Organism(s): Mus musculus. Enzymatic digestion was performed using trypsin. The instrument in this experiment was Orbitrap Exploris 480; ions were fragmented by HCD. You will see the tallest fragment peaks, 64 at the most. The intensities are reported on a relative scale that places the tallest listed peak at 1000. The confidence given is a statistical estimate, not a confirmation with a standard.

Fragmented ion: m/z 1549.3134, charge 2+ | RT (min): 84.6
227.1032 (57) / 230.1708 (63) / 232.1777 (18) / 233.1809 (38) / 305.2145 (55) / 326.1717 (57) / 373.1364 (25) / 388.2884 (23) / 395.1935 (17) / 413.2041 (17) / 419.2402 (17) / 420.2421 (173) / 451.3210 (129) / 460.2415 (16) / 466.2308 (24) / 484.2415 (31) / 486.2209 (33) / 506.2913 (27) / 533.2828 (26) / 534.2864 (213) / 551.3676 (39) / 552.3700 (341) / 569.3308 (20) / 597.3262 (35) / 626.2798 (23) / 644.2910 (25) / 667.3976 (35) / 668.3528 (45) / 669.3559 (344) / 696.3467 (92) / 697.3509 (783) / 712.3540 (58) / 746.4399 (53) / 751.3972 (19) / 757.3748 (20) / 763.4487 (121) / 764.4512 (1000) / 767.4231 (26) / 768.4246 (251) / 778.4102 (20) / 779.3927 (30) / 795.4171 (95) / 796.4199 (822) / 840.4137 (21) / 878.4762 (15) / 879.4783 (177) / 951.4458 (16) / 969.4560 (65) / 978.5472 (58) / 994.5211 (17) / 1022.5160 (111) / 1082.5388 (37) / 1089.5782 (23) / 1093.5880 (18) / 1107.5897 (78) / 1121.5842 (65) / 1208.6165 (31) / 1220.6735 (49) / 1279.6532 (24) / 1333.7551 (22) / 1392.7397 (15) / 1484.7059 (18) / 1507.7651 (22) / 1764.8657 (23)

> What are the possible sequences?
[+304.2071]-DNYVPEVSALDQEIIEVDPDTK[+304.2071]
P(correct): 0.99

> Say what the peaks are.
764.4512: y4, 796.4199: b4, 697.3509: b3, 669.3559: a3, 552.3700: y2, 768.4246: a4, 534.2864: b2, 879.4783: y5, 420.2421: b1, 451.3210: y1, 1022.5160: b6, 1107.5897: y7, 1121.5842: b7, 978.5472: y6, 227.1032: internal PE, 326.1717: internal VPE, 305.2145: tag ion, 746.4399: y4-H2O, 1220.6735: y8, 667.3976: y3, 597.3262: internal PEVSAL, 486.2209: internal LDQE, 1208.6165: b8, 484.2415: internal PEVSA, 779.3927: b4-NH3, 506.2913: a2, 373.1364: internal DQE, 1279.6532: b9, 1089.5782: y7-H2O, 1764.8657: b13, 1507.7651: b11, 1333.7551: y9, 778.4102: b4-H2O, 1093.5880: a7, 994.5211: a6, 413.2041: internal PEVS, 1392.7397: b10